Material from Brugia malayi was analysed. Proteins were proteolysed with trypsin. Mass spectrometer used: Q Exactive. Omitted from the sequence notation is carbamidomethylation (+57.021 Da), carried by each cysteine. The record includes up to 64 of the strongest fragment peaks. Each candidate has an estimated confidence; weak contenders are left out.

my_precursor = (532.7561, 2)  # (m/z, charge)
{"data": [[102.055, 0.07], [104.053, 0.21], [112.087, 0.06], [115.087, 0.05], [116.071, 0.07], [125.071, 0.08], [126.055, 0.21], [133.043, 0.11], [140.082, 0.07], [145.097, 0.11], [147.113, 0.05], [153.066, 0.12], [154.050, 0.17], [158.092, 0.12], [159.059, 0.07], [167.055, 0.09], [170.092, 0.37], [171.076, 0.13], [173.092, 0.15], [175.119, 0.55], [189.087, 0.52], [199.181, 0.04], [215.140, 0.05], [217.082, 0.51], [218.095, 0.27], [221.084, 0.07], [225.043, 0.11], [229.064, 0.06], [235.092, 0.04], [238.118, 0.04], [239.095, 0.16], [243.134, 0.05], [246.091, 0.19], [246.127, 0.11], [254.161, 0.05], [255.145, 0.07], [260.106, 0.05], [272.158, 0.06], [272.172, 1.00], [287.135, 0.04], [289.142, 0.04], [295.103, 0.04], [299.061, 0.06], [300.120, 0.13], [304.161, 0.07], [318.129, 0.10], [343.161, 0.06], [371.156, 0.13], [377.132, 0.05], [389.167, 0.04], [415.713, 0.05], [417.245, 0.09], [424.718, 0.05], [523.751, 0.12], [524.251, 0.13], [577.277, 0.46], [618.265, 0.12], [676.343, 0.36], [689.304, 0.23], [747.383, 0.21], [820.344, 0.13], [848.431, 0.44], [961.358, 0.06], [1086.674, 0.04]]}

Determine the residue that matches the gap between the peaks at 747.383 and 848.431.
The gap amounts to 101.048; the matching residue is threonine (T) at residue mass 101.048.

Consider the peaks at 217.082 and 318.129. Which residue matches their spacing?
The gap equals 101.047 and corresponds to threonine (T), which has a residue mass of 101.048.

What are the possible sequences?
SETAVCLER (0.99)

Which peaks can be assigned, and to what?
y(1) = 175.119, a(2) = 189.087, b(2) = 217.082, y(4) = 577.277, y(7) = 848.431, y(5) = 676.343, y(6) = 747.383, internal TA = 173.092, b(3)-H2O = 300.120, prec-H2O 2+ iso1 = 524.251, b(4)-H2O = 371.156, prec-H2O 2+ = 523.751, y(1)-NH3 = 158.092, immonium C(cam) = 133.043, internal TA-CO = 145.097, b(3) = 318.129, y(3) = 417.245, y(2) = 304.161, immonium E = 102.055, immonium R-NH3 = 112.087, y(7)-H2O 2+ = 415.713, internal VC = 260.106, internal LE = 243.134, internal LE-CO = 215.140, y(7) 2+ = 424.718, b(4) = 389.167, y(2)-NH3 = 287.135, y(4) 2+ = 289.142
Further peaks fit a co-eluting peptide: NMMAACDPR [z=2] - b(2) = 246.091, y(2) = 272.172, b(3) = 377.132, y(5) = 618.265, y(6) = 689.304, y(7) = 820.344